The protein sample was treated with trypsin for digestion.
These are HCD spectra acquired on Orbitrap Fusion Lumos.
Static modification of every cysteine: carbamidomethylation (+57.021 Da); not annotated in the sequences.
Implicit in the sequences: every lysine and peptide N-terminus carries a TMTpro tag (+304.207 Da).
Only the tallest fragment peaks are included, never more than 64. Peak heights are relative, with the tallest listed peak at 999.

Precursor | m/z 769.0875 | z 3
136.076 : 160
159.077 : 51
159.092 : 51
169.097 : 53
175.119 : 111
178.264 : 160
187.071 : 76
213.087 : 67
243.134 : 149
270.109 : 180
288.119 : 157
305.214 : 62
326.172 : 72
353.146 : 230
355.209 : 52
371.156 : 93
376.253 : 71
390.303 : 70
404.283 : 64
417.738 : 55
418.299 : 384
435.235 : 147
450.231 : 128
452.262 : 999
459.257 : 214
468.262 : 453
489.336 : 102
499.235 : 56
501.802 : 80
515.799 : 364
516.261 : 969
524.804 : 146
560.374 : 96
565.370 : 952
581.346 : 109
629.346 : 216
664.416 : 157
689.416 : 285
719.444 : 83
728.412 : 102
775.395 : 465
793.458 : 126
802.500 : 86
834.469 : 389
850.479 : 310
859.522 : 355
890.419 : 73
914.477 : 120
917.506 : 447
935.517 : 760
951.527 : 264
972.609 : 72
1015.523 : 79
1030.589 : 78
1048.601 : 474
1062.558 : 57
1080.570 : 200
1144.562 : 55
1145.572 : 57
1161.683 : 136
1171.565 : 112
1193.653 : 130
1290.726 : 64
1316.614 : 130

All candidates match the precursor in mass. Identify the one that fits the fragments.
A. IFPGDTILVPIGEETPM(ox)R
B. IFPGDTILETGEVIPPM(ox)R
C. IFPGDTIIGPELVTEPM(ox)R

Option B. Matched b and y ion counts: 9 for A, 15 for B and 9 for C.

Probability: 99%
Ions assigned: int(TG) (159.077); y1 (175.119); int(GE) (187.071); int(LE) (243.134); int(PGD) (270.109); int(ETG) (288.119); tag ion (305.214); y3-CH4SO (355.209); int(PGDT) (371.156); a1 (390.303); b1 (418.299); y4-CH4SO (452.262); y4-NH3 (499.235); y4 (516.261); b2 (565.370); y5 (629.346); y6-CH4SO (664.416); b4 (719.444); y6 (728.412); y7-CH4SO (793.458); b5 (834.469); y8-CH4SO (850.479); y8 (914.477); b6-H2O (917.506); b6 (935.517); y9-CH4SO (951.527); y9 (1015.523); b7-H2O (1030.589); b7 (1048.601); y10-CH4SO (1080.570); y10 (1144.562); y10 isotope (1145.572); b8 (1161.683); y11-CH4SO (1193.653); b9 (1290.726)